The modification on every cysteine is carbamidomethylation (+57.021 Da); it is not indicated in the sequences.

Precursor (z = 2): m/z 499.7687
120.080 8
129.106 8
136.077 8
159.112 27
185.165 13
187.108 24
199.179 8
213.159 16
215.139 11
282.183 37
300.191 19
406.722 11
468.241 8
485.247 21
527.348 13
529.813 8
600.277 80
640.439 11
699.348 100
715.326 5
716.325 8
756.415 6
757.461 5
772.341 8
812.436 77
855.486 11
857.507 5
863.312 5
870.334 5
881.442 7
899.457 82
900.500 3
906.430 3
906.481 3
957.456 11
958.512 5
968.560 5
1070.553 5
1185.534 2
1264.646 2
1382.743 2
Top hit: VSLVDFYR
Estimated confidence: 0.99
Other possibilities: -
Formula: C47H71N11O13; Mass error: -0.4 ppm; Explained intensity: 76%; Bonds covered: 5 of 7; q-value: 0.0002; Neutral mass: 997.523 Da; Order not shown by the fragments: F6-R8
Interpreted peaks: 120.080 is Imm-F; 136.077 is Imm-Y; 159.112 is a2; 185.165 is internal-LV-CO; 187.108 is b2; 213.159 is internal-LV; 282.183 is b3-H2O; 300.191 is b3; 406.722 is y6 2+; 485.247 is y3; 600.277 is y4; 699.348 is y5; 812.436 is y6; 881.442 is y7-H2O; 899.457 is y7

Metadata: Conditions of this sample: organism: Schwanniomyces etchellsii; strain: CECT 11406; material: yeast cells. The protease used was trypsin. Tandem mass spectra were obtained on TripleTOF 6600+.